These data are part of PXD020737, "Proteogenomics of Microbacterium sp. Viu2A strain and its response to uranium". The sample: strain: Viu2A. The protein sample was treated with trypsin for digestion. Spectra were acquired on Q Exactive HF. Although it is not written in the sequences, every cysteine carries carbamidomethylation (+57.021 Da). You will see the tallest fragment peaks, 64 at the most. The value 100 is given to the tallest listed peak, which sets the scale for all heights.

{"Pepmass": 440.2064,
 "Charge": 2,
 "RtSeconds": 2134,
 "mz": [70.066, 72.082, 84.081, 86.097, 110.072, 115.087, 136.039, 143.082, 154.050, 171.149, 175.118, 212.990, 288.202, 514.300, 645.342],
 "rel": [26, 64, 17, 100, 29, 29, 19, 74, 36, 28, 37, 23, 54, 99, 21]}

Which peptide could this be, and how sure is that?
SM[Oxidation]MPEIR (85%); else SMM[Oxidation]PEIR (15%)
The fragments leave the site open.

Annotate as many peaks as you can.
* 86.10 = immonium L/I
* 514.30 = y4
* 288.20 = y2
* 175.12 = y1
* 70.07 = immonium P
* 645.34 = y5